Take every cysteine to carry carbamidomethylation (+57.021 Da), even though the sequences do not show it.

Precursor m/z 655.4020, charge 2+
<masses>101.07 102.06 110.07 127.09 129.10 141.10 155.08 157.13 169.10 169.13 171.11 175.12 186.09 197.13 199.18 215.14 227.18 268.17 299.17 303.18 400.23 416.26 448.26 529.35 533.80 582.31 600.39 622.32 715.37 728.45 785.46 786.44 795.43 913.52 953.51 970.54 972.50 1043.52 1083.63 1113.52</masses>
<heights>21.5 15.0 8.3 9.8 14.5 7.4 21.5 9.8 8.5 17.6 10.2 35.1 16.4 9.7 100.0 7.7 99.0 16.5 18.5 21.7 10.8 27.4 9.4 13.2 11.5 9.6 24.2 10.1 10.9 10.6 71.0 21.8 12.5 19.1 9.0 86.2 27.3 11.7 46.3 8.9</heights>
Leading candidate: LLLGQGQALIQR
Confidence: confident, 99%
Elemental formula: C58H104N18O16; Mass error: +1.3 ppm; From protein: histidine kinase (Pden_4128, A1B9J8); Neutral mass: 1308.789 Da; Residues the ladder does not order: none
Peak assignments: 175.12: y1 +R, 303.18: y2 +Q, 416.26: y3 +I, 529.35: y4 +L, 600.39: y5 +A, 728.45: y6 +Q, 785.46: y7 +G, 913.52: y8 +Q, 970.54: y9 +G, 1083.63: y10 +L, 227.18: b2 +LL, 953.51: y9-NH3, 533.80: y10-NH3++, 199.18: a2, 171.11: internal LG, 186.09: internal GQ, 299.17: internal LGQ, 101.07: imm. Q
Likely also present: GPLAWADTVGPAR, 2+, precursor 655.85. Ions: 155.08: b2, 268.17: b3, 400.23: y4, 715.37: y7, 972.50: y9, 1043.52: y10

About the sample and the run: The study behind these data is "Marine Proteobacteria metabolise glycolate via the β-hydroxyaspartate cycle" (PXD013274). The material is from Paracoccus denitrificans PD1222. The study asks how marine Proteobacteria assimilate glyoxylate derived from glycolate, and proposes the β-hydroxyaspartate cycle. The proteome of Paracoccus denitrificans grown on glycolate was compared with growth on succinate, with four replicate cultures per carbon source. Experimental condition: strain: PD1222; material: cells; time: mid-exponential phase; extract: SDS lysate, tryptic peptides (SP3). Protein digestion was performed with trypsin. The experiment used Q Exactive as its mass spectrometer.